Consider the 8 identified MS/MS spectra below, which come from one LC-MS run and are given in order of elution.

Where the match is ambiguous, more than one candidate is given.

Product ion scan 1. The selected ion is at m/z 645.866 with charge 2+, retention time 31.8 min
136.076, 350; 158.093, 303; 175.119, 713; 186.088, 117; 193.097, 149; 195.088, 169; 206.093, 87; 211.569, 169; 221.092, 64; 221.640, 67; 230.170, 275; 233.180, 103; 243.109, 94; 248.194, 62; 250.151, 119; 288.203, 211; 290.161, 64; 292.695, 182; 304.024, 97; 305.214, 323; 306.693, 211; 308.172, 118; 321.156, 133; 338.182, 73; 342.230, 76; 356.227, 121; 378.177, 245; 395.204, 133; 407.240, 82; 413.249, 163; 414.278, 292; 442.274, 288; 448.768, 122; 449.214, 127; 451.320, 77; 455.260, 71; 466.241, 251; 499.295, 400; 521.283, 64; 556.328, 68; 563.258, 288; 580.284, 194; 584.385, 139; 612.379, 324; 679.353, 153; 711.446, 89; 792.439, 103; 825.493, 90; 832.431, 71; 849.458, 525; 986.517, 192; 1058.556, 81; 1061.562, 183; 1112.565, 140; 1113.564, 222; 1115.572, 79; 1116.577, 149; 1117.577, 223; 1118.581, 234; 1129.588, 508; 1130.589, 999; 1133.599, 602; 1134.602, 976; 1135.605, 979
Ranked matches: {"(+304.21)-HGLVNAGYR": "99%"}
Elemental formula: C51[13C]7H92N16[15N]2O15
Intensity explained: 42%
Explained peaks:
136.076, 350 immonium Y; 158.093, 303 y_1-NH3; 175.119, 713 y_1; 186.088, 117 ?; 193.097, 149 ?; 195.088, 169 ?; 206.093, 87 ?; 211.569, 169 ?; 221.092, 64 ?; 221.640, 67 ?; 230.170, 275 ?; 233.180, 103 ?; 243.109, 94 internal-NAG; 248.194, 62 ?; 250.151, 119 ?; 288.203, 211 ?; 290.161, 64 ?; 292.695, 182 ?; 304.024, 97 ?; 305.214, 323 cleaved tag; 306.693, 211 ?; 308.172, 118 ?; 321.156, 133 y_2-NH3; 338.182, 73 y_2; 342.230, 76 ?; 356.227, 121 b_4(2+); 378.177, 245 y_3-NH3; 395.204, 133 y_3; 407.240, 82 ?; 413.249, 163 b_5(2+); 414.278, 292 a_1; 442.274, 288 b_1; 448.768, 122 b_6(2+); 449.214, 127 y_4-NH3; 451.320, 77 ?; 455.260, 71 ?; 466.241, 251 y_4; 499.295, 400 b_2; 521.283, 64 ?; 556.328, 68 ?; 563.258, 288 y_5-NH3; 580.284, 194 y_5; 584.385, 139 a_3; 612.379, 324 b_3; 679.353, 153 y_6; 711.446, 89 b_4; 792.439, 103 y_7; 825.493, 90 b_5; 832.431, 71 y_8-NH3; 849.458, 525 y_8; 986.517, 192 ?; 1058.556, 81 ?; 1061.562, 183 ?; 1112.565, 140 ?; 1113.564, 222 ?; 1115.572, 79 ?; 1116.577, 149 ?; 1117.577, 223 ?; 1118.581, 234 ?; 1129.588, 508 ?; 1130.589, 999 ?; 1133.599, 602 ?; 1134.602, 976 ?; 1135.605, 979 ?

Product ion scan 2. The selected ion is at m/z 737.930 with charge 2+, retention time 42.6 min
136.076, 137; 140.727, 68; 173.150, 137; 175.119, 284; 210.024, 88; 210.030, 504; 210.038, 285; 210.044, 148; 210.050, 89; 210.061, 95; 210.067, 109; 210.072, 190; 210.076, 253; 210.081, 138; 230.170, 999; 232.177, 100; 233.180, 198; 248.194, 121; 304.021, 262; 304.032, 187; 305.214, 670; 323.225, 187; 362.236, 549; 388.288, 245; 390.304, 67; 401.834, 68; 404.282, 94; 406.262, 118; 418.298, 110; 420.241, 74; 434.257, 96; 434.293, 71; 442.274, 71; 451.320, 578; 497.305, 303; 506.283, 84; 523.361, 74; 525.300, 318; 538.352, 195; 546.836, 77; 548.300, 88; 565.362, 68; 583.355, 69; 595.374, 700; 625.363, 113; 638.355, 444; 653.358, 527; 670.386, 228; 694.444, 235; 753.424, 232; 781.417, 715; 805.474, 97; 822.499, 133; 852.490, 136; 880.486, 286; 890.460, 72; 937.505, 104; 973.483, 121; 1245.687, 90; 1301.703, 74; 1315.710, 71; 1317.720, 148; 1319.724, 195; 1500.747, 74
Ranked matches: {"(+304.21)-GYQQVGSK(+304.21)": "99%"}
Elemental formula: C53[13C]14H109N13[15N]4O19
Intensity explained: 45%
Explained peaks:
136.076, 137 immonium Y; 140.727, 68 ?; 173.150, 137 ?; 175.119, 284 ?; 210.024, 88 ?; 210.030, 504 ?; 210.038, 285 ?; 210.044, 148 ?; 210.050, 89 ?; 210.061, 95 ?; 210.067, 109 ?; 210.072, 190 ?; 210.076, 253 ?; 210.081, 138 ?; 230.170, 999 ?; 232.177, 100 ?; 233.180, 198 ?; 248.194, 121 ?; 304.021, 262 ?; 304.032, 187 ?; 305.214, 670 cleaved tag; 323.225, 187 ?; 362.236, 549 b_1; 388.288, 245 ?; 390.304, 67 ?; 401.834, 68 ?; 404.282, 94 ?; 406.262, 118 ?; 418.298, 110 ?; 420.241, 74 ?; 434.257, 96 ?; 434.293, 71 y_1-NH3; 442.274, 71 ?; 451.320, 578 y_1; 497.305, 303 a_2; 506.283, 84 ?; 523.361, 74 ?; 525.300, 318 b_2; 538.352, 195 y_2; 546.836, 77 ?; 548.300, 88 ?; 565.362, 68 ?; 583.355, 69 ?; 595.374, 700 y_3; 625.363, 113 a_3; 638.355, 444 ?; 653.358, 527 b_3; 670.386, 228 ?; 694.444, 235 y_4; 753.424, 232 a_4; 781.417, 715 b_4; 805.474, 97 y_5-NH3; 822.499, 133 y_5; 852.490, 136 a_5; 880.486, 286 b_5; 890.460, 72 ?; 937.505, 104 b_6; 973.483, 121 ?; 1245.687, 90 ?; 1301.703, 74 ?; 1315.710, 71 ?; 1317.720, 148 ?; 1319.724, 195 ?; 1500.747, 74 ?

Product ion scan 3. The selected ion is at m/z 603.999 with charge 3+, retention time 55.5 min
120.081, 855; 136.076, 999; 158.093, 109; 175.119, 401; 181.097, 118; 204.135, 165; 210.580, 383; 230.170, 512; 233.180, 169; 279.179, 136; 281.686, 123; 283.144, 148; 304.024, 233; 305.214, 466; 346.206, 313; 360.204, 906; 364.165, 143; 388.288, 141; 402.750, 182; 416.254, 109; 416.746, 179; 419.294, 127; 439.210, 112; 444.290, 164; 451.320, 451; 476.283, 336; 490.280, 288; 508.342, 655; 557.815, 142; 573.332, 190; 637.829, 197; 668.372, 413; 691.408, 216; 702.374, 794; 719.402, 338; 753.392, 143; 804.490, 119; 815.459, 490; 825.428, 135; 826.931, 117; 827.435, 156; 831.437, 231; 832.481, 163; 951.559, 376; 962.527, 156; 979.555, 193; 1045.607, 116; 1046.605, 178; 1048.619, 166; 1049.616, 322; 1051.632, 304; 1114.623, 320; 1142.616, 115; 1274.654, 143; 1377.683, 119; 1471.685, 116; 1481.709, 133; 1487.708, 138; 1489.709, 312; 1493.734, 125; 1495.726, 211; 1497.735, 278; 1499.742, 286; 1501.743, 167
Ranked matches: {"(+304.21)-REEIFYC(+57.02)GK(+304.21)": "99%"}
Elemental formula: C69[13C]14H130N16[15N]4O22S
Intensity explained: 52%
Explained peaks:
120.081, 855 immonium F; 136.076, 999 immonium Y; 158.093, 109 ?; 175.119, 401 ?; 181.097, 118 ?; 204.135, 165 ?; 210.580, 383 ?; 230.170, 512 ?; 233.180, 169 ?; 279.179, 136 ?; 281.686, 123 ?; 283.144, 148 ?; 304.024, 233 ?; 305.214, 466 cleaved tag; 346.206, 313 ?; 360.204, 906 b_3(2+); 364.165, 143 ?; 388.288, 141 ?; 402.750, 182 ?; 416.254, 109 ?; 416.746, 179 b_4(2+); 419.294, 127 ?; 439.210, 112 ?; 444.290, 164 ?; 451.320, 451 y_1; 476.283, 336 ?; 490.280, 288 b_5(2+); 508.342, 655 y_2; 557.815, 142 ?; 573.332, 190 b_2-NH3; 637.829, 197 ?; 668.372, 413 y_3; 691.408, 216 a_3; 702.374, 794 b_3-NH3; 719.402, 338 b_3; 753.392, 143 ?; 804.490, 119 a_4; 815.459, 490 b_4-NH3; 825.428, 135 ?; 826.931, 117 ?; 827.435, 156 ?; 831.437, 231 y_4; 832.481, 163 b_4; 951.559, 376 a_5; 962.527, 156 b_5-NH3; 979.555, 193 b_5; 1045.607, 116 ?; 1046.605, 178 ?; 1048.619, 166 ?; 1049.616, 322 ?; 1051.632, 304 ?; 1114.623, 320 a_6; 1142.616, 115 b_6; 1274.654, 143 ?; 1377.683, 119 ?; 1471.685, 116 ?; 1481.709, 133 ?; 1487.708, 138 ?; 1489.709, 312 ?; 1493.734, 125 ?; 1495.726, 211 ?; 1497.735, 278 ?; 1499.742, 286 ?; 1501.743, 167 ?

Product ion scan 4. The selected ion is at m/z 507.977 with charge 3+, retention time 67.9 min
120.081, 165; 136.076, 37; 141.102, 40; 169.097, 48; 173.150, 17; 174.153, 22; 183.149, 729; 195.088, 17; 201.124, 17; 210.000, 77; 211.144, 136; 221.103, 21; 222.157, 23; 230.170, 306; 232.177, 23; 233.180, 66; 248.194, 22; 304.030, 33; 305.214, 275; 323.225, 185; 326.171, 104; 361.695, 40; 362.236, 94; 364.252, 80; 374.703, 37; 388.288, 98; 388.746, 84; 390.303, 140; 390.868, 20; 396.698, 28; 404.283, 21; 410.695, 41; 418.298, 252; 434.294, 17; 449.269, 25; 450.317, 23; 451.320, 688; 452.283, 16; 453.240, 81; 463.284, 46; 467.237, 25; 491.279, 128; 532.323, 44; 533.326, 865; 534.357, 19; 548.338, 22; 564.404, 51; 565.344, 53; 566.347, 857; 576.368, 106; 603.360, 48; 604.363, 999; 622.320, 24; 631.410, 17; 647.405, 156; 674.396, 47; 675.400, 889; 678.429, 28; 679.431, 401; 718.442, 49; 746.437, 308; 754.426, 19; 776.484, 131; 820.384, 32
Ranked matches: {"(+304.21)-IDAAAPLDK(+304.21)": "99%"}
Elemental formula: C56[13C]14H118N12[15N]4O20
Intensity explained: 77%
Explained peaks:
120.081, 165 ?; 136.076, 37 ?; 141.102, 40 internal-AP-CO; 169.097, 48 internal-AP; 173.150, 17 ?; 174.153, 22 ?; 183.149, 729 internal-PL-CO; 195.088, 17 ?; 201.124, 17 ?; 210.000, 77 ?; 211.144, 136 internal-PL; 221.103, 21 ?; 222.157, 23 ?; 230.170, 306 ?; 232.177, 23 ?; 233.180, 66 ?; 248.194, 22 ?; 304.030, 33 ?; 305.214, 275 cleaved tag; 323.225, 185 ?; 326.171, 104 internal-PLD; 361.695, 40 ?; 362.236, 94 ?; 364.252, 80 ?; 374.703, 37 ?; 388.288, 98 ?; 388.746, 84 y_4(2+); 390.303, 140 a_1; 390.868, 20 ?; 396.698, 28 ?; 404.283, 21 ?; 410.695, 41 ?; 418.298, 252 b_1; 434.294, 17 y_1-NH3; 449.269, 25 ?; 450.317, 23 ?; 451.320, 688 y_1; 452.283, 16 ?; 453.240, 81 ?; 463.284, 46 ?; 467.237, 25 ?; 491.279, 128 ?; 532.323, 44 ?; 533.326, 865 b_2; 534.357, 19 ?; 548.338, 22 y_2-H2O; 564.404, 51 ?; 565.344, 53 ?; 566.347, 857 y_2; 576.368, 106 a_3; 603.360, 48 ?; 604.363, 999 b_3; 622.320, 24 ?; 631.410, 17 ?; 647.405, 156 a_4; 674.396, 47 ?; 675.400, 889 b_4; 678.429, 28 ?; 679.431, 401 y_3; 718.442, 49 a_5; 746.437, 308 b_5; 754.426, 19 ?; 776.484, 131 y_4; 820.384, 32 ?

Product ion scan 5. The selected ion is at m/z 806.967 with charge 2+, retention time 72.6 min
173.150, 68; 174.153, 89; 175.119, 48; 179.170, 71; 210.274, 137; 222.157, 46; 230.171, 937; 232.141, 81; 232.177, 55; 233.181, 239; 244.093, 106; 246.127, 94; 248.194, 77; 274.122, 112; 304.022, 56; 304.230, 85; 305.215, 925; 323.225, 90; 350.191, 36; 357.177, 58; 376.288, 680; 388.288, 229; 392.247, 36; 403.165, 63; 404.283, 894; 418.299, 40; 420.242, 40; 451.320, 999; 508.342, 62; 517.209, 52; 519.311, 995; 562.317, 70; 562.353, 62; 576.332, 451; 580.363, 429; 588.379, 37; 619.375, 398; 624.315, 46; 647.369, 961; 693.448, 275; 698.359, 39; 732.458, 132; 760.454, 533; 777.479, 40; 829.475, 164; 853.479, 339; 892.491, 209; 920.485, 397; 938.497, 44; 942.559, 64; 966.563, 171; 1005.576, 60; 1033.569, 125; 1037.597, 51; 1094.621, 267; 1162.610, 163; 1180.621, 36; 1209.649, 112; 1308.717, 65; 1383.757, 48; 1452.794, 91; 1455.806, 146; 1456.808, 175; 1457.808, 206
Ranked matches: {"(+304.21)-VDGALC(+57.02)LEK(+304.21)": "99%"}
Elemental formula: C58[13C]14H123N13[15N]4O21S
Intensity explained: 72%
Explained peaks:
173.150, 68 ?; 174.153, 89 ?; 175.119, 48 ?; 179.170, 71 ?; 210.274, 137 ?; 222.157, 46 ?; 230.171, 937 ?; 232.141, 81 ?; 232.177, 55 ?; 233.181, 239 ?; 244.093, 106 internal-DGA; 246.127, 94 internal-LC(+57.02)-CO; 248.194, 77 ?; 274.122, 112 internal-LC(+57.02); 304.022, 56 ?; 304.230, 85 ?; 305.215, 925 cleaved tag; 323.225, 90 ?; 350.191, 36 ?; 357.177, 58 internal-DGAL; 376.288, 680 a_1; 388.288, 229 ?; 392.247, 36 ?; 403.165, 63 internal-C(+57.02)LE; 404.283, 894 b_1; 418.299, 40 ?; 420.242, 40 ?; 451.320, 999 y_1; 508.342, 62 ?; 517.209, 52 ?; 519.311, 995 b_2; 562.317, 70 ?; 562.353, 62 y_2-H2O; 576.332, 451 b_3; 580.363, 429 y_2; 588.379, 37 ?; 619.375, 398 a_4; 624.315, 46 ?; 647.369, 961 b_4; 693.448, 275 y_3; 698.359, 39 ?; 732.458, 132 a_5; 760.454, 533 b_5; 777.479, 40 ?; 829.475, 164 ?; 853.479, 339 y_4; 892.491, 209 a_6; 920.485, 397 b_6; 938.497, 44 ?; 942.559, 64 ?; 966.563, 171 y_5; 1005.576, 60 a_7; 1033.569, 125 b_7; 1037.597, 51 y_6; 1094.621, 267 y_7; 1162.610, 163 b_8; 1180.621, 36 ?; 1209.649, 112 y_8; 1308.717, 65 ?; 1383.757, 48 ?; 1452.794, 91 ?; 1455.806, 146 ?; 1456.808, 175 ?; 1457.808, 206 ?

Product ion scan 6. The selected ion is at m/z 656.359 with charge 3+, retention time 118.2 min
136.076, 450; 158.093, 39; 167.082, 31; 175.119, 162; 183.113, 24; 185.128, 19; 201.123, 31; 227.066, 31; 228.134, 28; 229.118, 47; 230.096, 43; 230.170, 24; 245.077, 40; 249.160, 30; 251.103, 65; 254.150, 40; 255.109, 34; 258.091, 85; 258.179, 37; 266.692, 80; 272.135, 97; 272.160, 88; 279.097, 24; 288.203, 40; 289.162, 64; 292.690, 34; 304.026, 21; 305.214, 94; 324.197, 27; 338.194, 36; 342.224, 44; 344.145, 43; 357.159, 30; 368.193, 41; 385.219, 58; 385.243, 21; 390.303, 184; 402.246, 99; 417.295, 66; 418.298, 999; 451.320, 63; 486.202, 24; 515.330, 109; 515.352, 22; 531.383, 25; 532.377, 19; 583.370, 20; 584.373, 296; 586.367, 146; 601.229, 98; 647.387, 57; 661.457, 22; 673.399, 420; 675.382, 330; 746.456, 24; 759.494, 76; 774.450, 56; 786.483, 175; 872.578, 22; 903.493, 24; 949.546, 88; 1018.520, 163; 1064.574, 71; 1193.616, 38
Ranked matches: {"(+304.21)-LPC(+57.02)VEDYLSAILNR": "99%"}
Elemental formula: C81[13C]7H144N20[15N]2O26S
Intensity explained: 81%
Explained peaks:
136.076, 450 immonium Y; 158.093, 39 y_1-NH3; 167.082, 31 ?; 175.119, 162 y_1; 183.113, 24 internal-LS-H2O; 185.128, 19 internal-AI; 201.123, 31 internal-LS; 227.066, 31 internal-ED-H2O; 228.134, 28 internal-LN; 229.118, 47 internal-VE; 230.096, 43 internal-PC(+57.02)-CO; 230.170, 24 ?; 245.077, 40 internal-ED; 249.160, 30 ?; 251.103, 65 internal-DY-CO; 254.150, 40 internal-LSA-H2O; 255.109, 34 ?; 258.091, 85 internal-PC(+57.02); 258.179, 37 ?; 266.692, 80 ?; 272.135, 97 y_2-NH3; 272.160, 88 internal-LSA; 279.097, 24 internal-DY; 288.203, 40 ?; 289.162, 64 y_2; 292.690, 34 ?; 304.026, 21 ?; 305.214, 94 cleaved tag; 324.197, 27 ?; 338.194, 36 ?; 342.224, 44 ?; 344.145, 43 internal-VED; 357.159, 30 internal-PC(+57.02)V; 368.193, 41 ?; 385.219, 58 y_3-NH3; 385.243, 21 internal-LSAI; 390.303, 184 a_1; 402.246, 99 y_3; 417.295, 66 ?; 418.298, 999 b_1; 451.320, 63 ?; 486.202, 24 internal-PC(+57.02)VE; 515.330, 109 y_4; 515.352, 22 b_2; 531.383, 25 ?; 532.377, 19 ?; 583.370, 20 ?; 584.373, 296 ?; 586.367, 146 y_5; 601.229, 98 internal-PC(+57.02)VED; 647.387, 57 a_3; 661.457, 22 ?; 673.399, 420 y_6; 675.382, 330 b_3; 746.456, 24 a_4; 759.494, 76 ?; 774.450, 56 b_4; 786.483, 175 y_7; 872.578, 22 ?; 903.493, 24 b_5; 949.546, 88 y_8; 1018.520, 163 b_6; 1064.574, 71 y_9; 1193.616, 38 y_10

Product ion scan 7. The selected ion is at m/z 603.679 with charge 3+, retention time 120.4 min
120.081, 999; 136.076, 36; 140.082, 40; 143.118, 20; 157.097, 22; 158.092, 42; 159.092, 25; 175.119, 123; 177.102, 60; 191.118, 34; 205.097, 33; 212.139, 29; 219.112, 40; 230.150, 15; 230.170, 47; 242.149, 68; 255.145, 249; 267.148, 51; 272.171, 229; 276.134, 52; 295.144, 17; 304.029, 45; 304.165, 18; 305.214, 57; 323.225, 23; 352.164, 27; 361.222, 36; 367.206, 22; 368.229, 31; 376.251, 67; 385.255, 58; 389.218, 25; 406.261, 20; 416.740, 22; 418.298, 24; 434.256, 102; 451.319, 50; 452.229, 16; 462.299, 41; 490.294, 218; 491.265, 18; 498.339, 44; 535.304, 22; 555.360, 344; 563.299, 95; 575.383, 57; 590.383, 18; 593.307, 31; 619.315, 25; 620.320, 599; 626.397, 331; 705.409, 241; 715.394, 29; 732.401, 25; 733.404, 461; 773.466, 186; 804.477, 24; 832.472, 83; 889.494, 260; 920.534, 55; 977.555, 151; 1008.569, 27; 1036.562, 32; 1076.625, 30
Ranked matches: {"(+304.21)-EEGIVGFFAGLIPR": "99%"}
Elemental formula: C79[13C]7H134N18[15N]2O22
Intensity explained: 85%
Explained peaks:
120.081, 999 immonium F; 136.076, 36 ?; 140.082, 40 ?; 143.118, 20 ?; 157.097, 22 internal-VG; 158.092, 42 y_1-NH3; 159.092, 25 ?; 175.119, 123 y_1; 177.102, 60 internal-GF-CO; 191.118, 34 internal-FA-CO; 205.097, 33 internal-GF; 212.139, 29 ?; 219.112, 40 internal-FA; 230.150, 15 ?; 230.170, 47 ?; 242.149, 68 internal-AGL; 255.145, 249 y_2-NH3; 267.148, 51 internal-FF-CO; 272.171, 229 y_2; 276.134, 52 internal-FAG; 295.144, 17 internal-FF; 304.029, 45 ?; 304.165, 18 internal-VGF; 305.214, 57 cleaved tag; 323.225, 23 ?; 352.164, 27 internal-GFF; 361.222, 36 ?; 367.206, 22 ?; 368.229, 31 y_3-NH3; 376.251, 67 ?; 385.255, 58 y_3; 389.218, 25 internal-FAGL; 406.261, 20 a_1; 416.740, 22 ?; 418.298, 24 ?; 434.256, 102 b_1; 451.319, 50 ?; 452.229, 16 ?; 462.299, 41 ?; 490.294, 218 ?; 491.265, 18 ?; 498.339, 44 y_4; 535.304, 22 a_2; 555.360, 344 y_5; 563.299, 95 b_2; 575.383, 57 ?; 590.383, 18 ?; 593.307, 31 ?; 619.315, 25 ?; 620.320, 599 b_3; 626.397, 331 y_6; 705.409, 241 a_4; 715.394, 29 b_4-H2O; 732.401, 25 ?; 733.404, 461 b_4; 773.466, 186 y_7; 804.477, 24 a_5; 832.472, 83 b_5; 889.494, 260 b_6; 920.534, 55 y_8; 977.555, 151 y_9; 1008.569, 27 a_7; 1036.562, 32 b_7; 1076.625, 30 y_10

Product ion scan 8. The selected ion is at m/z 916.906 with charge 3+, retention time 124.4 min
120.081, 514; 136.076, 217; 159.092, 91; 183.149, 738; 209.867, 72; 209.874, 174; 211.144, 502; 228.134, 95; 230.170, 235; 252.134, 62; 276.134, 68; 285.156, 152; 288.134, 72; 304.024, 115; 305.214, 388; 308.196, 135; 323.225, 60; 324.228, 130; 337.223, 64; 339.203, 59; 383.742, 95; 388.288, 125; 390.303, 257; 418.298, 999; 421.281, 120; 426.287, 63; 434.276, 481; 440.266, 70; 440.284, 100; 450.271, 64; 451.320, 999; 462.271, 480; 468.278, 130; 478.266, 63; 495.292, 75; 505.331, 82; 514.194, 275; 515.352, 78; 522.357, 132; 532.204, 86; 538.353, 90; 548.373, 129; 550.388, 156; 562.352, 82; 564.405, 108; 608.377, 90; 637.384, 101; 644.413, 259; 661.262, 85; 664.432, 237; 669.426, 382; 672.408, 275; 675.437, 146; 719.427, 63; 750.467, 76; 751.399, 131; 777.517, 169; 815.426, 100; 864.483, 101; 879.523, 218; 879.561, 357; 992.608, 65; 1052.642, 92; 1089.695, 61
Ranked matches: {"(+304.21)-LPPGPIPLPIIGNIFQLNVK(+304.21)": "99%"}
Elemental formula: C120[13C]14H220N26[15N]4O30
Intensity explained: 48%
Explained peaks:
120.081, 514 immonium F; 136.076, 217 ?; 159.092, 91 ?; 183.149, 738 ?; 209.867, 72 ?; 209.874, 174 ?; 211.144, 502 ?; 228.134, 95 ?; 230.170, 235 ?; 252.134, 62 internal-PPG; 276.134, 68 ?; 285.156, 152 internal-IGN; 288.134, 72 ?; 304.024, 115 ?; 305.214, 388 cleaved tag; 308.196, 135 internal-PIP; 323.225, 60 ?; 324.228, 130 internal-IPL; 337.223, 64 ?; 339.203, 59 ?; 383.742, 95 ?; 388.288, 125 ?; 390.303, 257 a_1; 418.298, 999 b_1; 421.281, 120 internal-PIPL; 426.287, 63 ?; 434.276, 481 ?; 440.266, 70 ?; 440.284, 100 ?; 450.271, 64 ?; 451.320, 999 y_1; 462.271, 480 internal-PPGPI; 468.278, 130 ?; 478.266, 63 ?; 495.292, 75 internal-PIIGN; 505.331, 82 ?; 514.194, 275 ?; 515.352, 78 b_2; 522.357, 132 ?; 532.204, 86 ?; 538.353, 90 ?; 548.373, 129 ?; 550.388, 156 y_2; 562.352, 82 ?; 564.405, 108 ?; 608.377, 90 internal-PIIGNI; 637.384, 101 ?; 644.413, 259 ?; 661.262, 85 ?; 664.432, 237 y_3; 669.426, 382 b_4; 672.408, 275 ?; 675.437, 146 ?; 719.427, 63 ?; 750.467, 76 ?; 751.399, 131 ?; 777.517, 169 y_4; 815.426, 100 ?; 864.483, 101 ?; 879.523, 218 ?; 879.561, 357 b_6; 992.608, 65 ?; 1052.642, 92 y_6; 1089.695, 61 b_8

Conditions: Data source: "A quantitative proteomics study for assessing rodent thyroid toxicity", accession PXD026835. The specimen is from Rattus norvegicus. Recorded for this sample: strain: Wistar (RjHan:WI), male; material: liver; fraction: 1. The digesting enzyme was trypsin. Note that the data were acquired on Q Exactive HF with HCD fragmentation.